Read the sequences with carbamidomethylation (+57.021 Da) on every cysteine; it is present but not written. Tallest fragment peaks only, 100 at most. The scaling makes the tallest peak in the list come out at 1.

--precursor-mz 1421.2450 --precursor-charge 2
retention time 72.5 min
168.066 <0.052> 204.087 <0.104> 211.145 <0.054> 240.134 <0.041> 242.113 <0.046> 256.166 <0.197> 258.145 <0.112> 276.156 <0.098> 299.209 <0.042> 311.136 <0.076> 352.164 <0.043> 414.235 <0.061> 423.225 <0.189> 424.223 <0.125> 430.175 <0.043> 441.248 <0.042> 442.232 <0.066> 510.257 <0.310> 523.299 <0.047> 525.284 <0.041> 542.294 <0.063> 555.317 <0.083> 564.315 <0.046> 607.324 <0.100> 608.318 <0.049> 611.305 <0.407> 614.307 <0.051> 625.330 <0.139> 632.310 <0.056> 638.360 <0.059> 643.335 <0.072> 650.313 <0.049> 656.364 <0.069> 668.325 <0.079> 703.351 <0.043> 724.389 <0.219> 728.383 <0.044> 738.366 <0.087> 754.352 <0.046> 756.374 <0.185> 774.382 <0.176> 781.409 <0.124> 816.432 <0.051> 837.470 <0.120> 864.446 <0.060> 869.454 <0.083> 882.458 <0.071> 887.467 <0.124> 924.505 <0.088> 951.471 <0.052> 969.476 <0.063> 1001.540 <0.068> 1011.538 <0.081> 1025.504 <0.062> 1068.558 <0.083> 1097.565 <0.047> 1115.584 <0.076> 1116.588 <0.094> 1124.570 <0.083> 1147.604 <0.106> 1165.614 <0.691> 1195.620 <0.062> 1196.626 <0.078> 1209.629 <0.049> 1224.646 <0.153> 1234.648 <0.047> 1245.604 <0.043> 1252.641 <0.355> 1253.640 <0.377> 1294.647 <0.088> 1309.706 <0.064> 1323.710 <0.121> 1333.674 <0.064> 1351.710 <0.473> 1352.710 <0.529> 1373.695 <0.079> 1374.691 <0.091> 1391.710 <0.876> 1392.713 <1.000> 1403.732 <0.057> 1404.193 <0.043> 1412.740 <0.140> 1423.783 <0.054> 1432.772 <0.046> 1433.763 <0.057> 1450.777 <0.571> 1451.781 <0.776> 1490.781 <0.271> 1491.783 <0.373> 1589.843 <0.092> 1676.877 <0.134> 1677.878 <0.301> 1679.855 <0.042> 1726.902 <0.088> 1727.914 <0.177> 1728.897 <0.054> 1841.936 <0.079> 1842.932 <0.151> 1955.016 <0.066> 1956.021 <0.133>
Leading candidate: AALAGGTTMIIDHVVPEPGSSLLTSFEK
Confidence: 99%
Molecular formula: C126H205N31O41S
Matched intensity: 78%
Protein: Dihydropyrimidinase-related protein 1 (CRMP1, A0A6J2DKK4)
Residues: 209-236
Order not shown by the fragments: A1-L3, A4-G6, T8-M9, E27-K28
Peak assignments: 276.16 = y2; 423.23 = y3; 510.26 = y4; 611.31 = y5; 724.39 = y6; 837.47 = y7; 924.51 = y8; 1011.54 = y9; 1068.56 = y10; 1165.61 = y11; 1294.65 = y12; 1391.71 = y13; 1490.78 = y14; 1589.84 = y15; 1726.90 = y16; 1841.94 = y17; 1955.02 = y18; 256.17 = b3; 441.25 = b6; 542.29 = b7; 774.38 = b9; 887.47 = b10; 1115.58 = b12; 1252.64 = b13; 1351.71 = b14; 1450.78 = b15; 1676.88 = b17; 258.15 = y2-H2O; 1147.60 = y11-H2O; 1373.70 = y13-H2O; 1374.69 = y13-NH3; 625.33 = b8-H2O; 756.37 = b9-H2O; 869.45 = b10-H2O; 1097.57 = b12-H2O; 1432.77 = b15-H2O; 1224.65 = a13; 1323.71 = a14; 1412.74 = precursor-NH3++; 242.11 = internal PGS; 352.16 = internal DHV; 442.23 = internal PGSSL; 555.32 = internal PGSSLL; 1116.59 = b12 iso1; 1253.64 = b13 iso1; 1352.71 = b14 iso1; 1392.71 = y13 iso1; 1433.76 = b15-H2O iso1; 1451.78 = b15 iso1; 1491.78 = y14 iso1; 1727.91 = y16 iso1; 1842.93 = y17 iso1; 1956.02 = y18 iso1

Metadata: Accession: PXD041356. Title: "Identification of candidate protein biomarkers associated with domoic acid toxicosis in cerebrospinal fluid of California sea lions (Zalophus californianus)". Taxon: Zalophus californianus. Experimental condition: material: cerebrospinal fluid; setting: stranded animals in rehabilitation, collected post-mortem. For digestion, trypsin was used. Data acquired on Orbitrap Fusion Lumos.